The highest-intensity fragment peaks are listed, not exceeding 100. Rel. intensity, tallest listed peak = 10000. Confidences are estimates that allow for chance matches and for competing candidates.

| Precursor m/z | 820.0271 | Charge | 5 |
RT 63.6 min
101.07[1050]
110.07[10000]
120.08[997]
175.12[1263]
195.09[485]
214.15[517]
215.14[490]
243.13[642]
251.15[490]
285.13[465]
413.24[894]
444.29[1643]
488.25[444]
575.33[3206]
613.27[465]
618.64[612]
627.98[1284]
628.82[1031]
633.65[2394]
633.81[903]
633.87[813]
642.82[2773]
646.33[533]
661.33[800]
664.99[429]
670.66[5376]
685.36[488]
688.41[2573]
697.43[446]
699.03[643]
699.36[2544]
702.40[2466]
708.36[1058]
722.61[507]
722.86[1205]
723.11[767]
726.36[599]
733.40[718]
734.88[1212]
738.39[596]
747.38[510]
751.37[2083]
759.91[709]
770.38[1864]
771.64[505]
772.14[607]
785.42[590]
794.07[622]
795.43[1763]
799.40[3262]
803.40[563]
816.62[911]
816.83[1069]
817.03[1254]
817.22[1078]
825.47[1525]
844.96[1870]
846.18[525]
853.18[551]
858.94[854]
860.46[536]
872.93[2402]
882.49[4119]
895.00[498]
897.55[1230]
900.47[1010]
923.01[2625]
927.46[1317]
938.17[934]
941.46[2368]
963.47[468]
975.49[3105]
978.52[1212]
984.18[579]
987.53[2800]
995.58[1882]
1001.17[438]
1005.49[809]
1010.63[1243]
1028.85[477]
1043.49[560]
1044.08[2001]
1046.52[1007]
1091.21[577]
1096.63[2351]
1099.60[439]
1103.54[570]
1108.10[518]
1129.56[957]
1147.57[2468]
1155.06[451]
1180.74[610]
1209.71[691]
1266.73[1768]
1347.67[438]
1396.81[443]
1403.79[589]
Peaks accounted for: 110.07 is immonium H; 670.66 is b17+++; 882.49 is y8; 799.40 is b14++; 575.33 is y5; 975.49 is b8; 987.53 is y19++; 642.82 is b11++; 923.01 is y18++; 688.41 is y6; 699.36 is b12++; 1147.57 is b10; 702.40 is y13++; 872.93 is b15++; 941.46 is b16++; 1096.63 is y10; 751.37 is b19+++; 1044.08 is y20++; 995.58 is y9; 844.96 is y16++; 770.38 is b20+++; 1266.73 is y12; 795.43 is y15++; 444.29 is y4; 825.47 is y7; 627.98 is b16+++; 175.12 is y1; 817.03 is precursor-NH3^5 2nd isotope; 978.52 is y19-H2O++; 734.88 is b13++; 817.22 is precursor-NH3^5 3rd isotope; 816.83 is precursor-NH3^5 isotope; 708.36 is b18+++; 101.07 is immonium Q; 900.47 is y25+++; 1046.52 is b9; 120.08 is immonium F; 1129.56 is b10-H2O; 938.17 is y26+++; 816.62 is precursor-NH3^5; 633.81 is b11-H2O++; 413.24 is y7++; 633.87 is y12++; 1005.49 is b17++; 759.91 is y14++; 1209.71 is y11; 243.13 is int. IE; 1403.79 is y13; 1091.21 is b30+++; 803.40 is b21+++; 860.46 is b7; 646.33 is b5; 1108.10 is y21++; 747.38 is b6; 215.14 is int. TL; 251.15 is int. HL; 195.09 is int. HG; 285.13 is int. FH; 1155.06 is b20++; 488.25 is b8++
Candidates:
1. VFRNETLDATHLAEFHQIEGVVADHGLTLGHLMGVLR (confidence 99%)
PTMs: none; Chemical formula: C182H287N53O53S; Backbone bonds with an ion: 30 of 36; From protein: Phenylalanine--tRNA ligase alpha subunit (FARSA, Q9Y285); Residues the ladder does not order: V1-E5, G34-L36

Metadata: In terms of species, the sample is from Homo sapiens. Sample conditions: strain: HEK293; material: cells; extract: total proteome; method: SILAC labelling; fraction: 07. Proteins were digested with trypsin. Fragmentation type: HCD.